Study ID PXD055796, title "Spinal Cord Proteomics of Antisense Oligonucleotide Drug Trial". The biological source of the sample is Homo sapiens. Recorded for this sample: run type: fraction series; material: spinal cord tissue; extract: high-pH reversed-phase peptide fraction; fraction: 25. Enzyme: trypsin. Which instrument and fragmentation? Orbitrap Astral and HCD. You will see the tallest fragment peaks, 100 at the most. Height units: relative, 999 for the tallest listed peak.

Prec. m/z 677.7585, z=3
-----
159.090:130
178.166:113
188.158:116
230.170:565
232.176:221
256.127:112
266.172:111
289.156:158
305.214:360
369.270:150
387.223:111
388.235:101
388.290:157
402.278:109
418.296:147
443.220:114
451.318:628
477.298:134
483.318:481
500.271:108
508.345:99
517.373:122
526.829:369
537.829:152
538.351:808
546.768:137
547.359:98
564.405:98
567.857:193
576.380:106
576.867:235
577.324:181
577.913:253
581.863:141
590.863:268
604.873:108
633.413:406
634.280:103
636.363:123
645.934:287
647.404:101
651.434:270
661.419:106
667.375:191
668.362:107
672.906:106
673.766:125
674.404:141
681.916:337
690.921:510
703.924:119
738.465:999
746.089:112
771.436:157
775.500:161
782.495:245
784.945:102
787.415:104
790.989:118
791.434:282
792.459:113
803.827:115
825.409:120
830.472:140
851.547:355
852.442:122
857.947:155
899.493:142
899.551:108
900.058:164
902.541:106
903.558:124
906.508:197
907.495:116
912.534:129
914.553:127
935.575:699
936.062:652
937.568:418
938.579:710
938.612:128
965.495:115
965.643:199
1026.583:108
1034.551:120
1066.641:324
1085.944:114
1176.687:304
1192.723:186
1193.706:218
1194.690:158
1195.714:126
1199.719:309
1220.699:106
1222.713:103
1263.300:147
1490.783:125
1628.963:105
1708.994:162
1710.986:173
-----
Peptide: [+304.2071]-K[+304.2071]LDSQISLSK[+304.2071]
Conf.: 0.98
Modifications: a TMTpro tag on the N-terminus, a TMTpro tag on K1 and a TMTpro tag on K10
Monoisotopic mass: 2030.2557 Da
Precursor error: -1.0 ppm
Backbone bonds with an ion: 7 of 9
Source protein: LysM and putative peptidoglycan-binding domain-containing protein 1 (LYSMD1, Q96S90)
Residues: 160-169
Species: Homo sapiens
Peak assignments: 305.21 -> cleaved tag, 451.32 -> y1, 483.32 -> b3++, 526.83 -> b4++, 538.35 -> y2, 581.86 -> b5-H2O++, 590.86 -> b5++, 647.40 -> b6++, 651.43 -> y3, 681.92 -> b7-H2O++, 690.92 -> b7++, 738.47 -> y4, 790.99 -> b9++, 851.55 -> y5, 965.64 -> b3, 1066.64 -> y7